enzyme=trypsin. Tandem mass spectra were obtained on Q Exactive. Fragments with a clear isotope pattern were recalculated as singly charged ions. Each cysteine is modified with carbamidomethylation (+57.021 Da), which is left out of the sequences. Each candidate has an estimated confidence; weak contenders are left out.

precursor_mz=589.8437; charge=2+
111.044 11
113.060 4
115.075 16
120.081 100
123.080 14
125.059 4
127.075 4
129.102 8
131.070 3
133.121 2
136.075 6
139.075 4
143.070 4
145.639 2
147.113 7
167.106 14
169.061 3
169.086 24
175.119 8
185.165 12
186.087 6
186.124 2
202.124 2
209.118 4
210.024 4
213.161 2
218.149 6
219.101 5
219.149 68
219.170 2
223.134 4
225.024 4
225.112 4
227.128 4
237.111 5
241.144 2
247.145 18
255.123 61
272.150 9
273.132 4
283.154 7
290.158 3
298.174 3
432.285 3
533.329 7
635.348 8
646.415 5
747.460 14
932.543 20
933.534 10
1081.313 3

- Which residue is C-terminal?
  Lysine [K].

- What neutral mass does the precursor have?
  1177.673 Da, from (m/z − 1.00728) × 2.

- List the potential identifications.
  VFGQTLTTLAK (confidence 99%)

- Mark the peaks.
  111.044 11 n/a
113.060 4 n/a
115.075 16 n/a
120.081 100 immonium F
123.080 14 n/a
125.059 4 n/a
127.075 4 n/a
129.102 8 y1-H2O
131.070 3 n/a
133.121 2 n/a
136.075 6 n/a
139.075 4 n/a
143.070 4 n/a
145.639 2 n/a
147.113 7 y1
167.106 14 n/a
169.061 3 n/a
169.086 24 n/a
175.119 8 n/a
185.165 12 n/a
186.087 6 int. GQ
186.124 2 n/a
202.124 2 n/a
209.118 4 n/a
210.024 4 n/a
213.161 2 n/a
218.149 6 y2
219.101 5 n/a
219.149 68 a2
219.170 2 n/a
223.134 4 n/a
225.024 4 n/a
225.112 4 n/a
227.128 4 n/a
237.111 5 n/a
241.144 2 n/a
247.145 18 b2
255.123 61 n/a
272.150 9 n/a
273.132 4 n/a
283.154 7 n/a
290.158 3 n/a
298.174 3 n/a
432.285 3 y4
533.329 7 y5
635.348 8 n/a
646.415 5 y6
747.460 14 y7
932.543 20 y9
933.534 10 n/a
1081.313 3 n/a

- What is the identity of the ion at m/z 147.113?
  The peak at m/z 147.113 belongs to y1, i.e. the last residue (K), charge 1+.

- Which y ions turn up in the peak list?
  y1, y2, y4, y5, y6, y7 and y9.

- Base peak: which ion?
  The ion immonium F gives the peak at m/z 120.081; it corresponds to the immonium ion of phenylalanine.